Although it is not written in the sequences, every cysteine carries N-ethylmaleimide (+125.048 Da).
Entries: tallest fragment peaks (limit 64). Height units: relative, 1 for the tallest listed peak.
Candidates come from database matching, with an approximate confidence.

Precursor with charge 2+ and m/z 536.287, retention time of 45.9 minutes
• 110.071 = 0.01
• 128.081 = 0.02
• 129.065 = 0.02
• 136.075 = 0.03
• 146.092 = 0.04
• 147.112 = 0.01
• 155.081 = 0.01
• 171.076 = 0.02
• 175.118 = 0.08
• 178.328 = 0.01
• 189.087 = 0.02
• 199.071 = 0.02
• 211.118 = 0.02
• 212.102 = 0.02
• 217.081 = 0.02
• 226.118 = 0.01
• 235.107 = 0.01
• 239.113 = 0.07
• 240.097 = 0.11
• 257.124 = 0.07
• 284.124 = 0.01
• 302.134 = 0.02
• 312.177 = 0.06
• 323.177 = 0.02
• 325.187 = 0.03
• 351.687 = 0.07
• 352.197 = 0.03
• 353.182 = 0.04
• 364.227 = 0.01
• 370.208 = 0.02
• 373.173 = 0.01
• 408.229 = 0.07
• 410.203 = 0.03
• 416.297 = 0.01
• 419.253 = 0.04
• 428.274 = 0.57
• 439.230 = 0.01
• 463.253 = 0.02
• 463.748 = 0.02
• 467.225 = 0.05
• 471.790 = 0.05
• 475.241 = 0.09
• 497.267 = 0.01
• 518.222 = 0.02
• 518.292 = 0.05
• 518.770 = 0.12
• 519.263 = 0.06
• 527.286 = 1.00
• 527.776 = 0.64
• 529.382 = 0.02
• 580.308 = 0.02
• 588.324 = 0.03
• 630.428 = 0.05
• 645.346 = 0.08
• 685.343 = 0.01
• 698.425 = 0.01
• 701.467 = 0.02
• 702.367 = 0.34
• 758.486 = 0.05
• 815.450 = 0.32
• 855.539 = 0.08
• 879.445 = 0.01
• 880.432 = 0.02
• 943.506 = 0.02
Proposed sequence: QQLGGLYHR
How sure: secure
Chemical formula: C47H74N16O13
Measured neutral mass: 1070.559 Da
Stretches of unproven order: none
Peak annotations: 110.071 -> immonium H, 136.075 -> immonium Y, 175.118 -> y1, 239.113 -> b2-H2O, 240.097 -> b2-NH3, 257.124 -> b2, 312.177 -> y2, 323.177 -> y5^2+, 351.687 -> y6^2+, 352.197 -> b3-H2O, 353.182 -> b3-NH3, 370.208 -> b3, 408.229 -> y7^2+, 410.203 -> b4-NH3, 463.748 -> y8-NH3^2+, 467.225 -> b5-NH3, 475.241 -> y3, 527.286 -> prec-H2O^2+, 527.776 -> prec-NH3^2+, 580.308 -> b6-NH3, 588.324 -> y4, 645.346 -> y5, 685.343 -> y6-NH3, 702.367 -> y6, 815.450 -> y7, 879.445 -> b8-H2O, 880.432 -> b8-NH3, 943.506 -> y8

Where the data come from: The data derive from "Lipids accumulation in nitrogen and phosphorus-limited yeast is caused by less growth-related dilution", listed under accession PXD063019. Organisms in this study: Yarrowia lipolytica and Rhodotorula toruloides. Sample details: strain: IFO0880; material: cells; method: label-free data-dependent acquisition, Orbitrap Fusion Lumos. Peptides were produced with trypsin as the protease. The peptide ions were fragmented by HCD.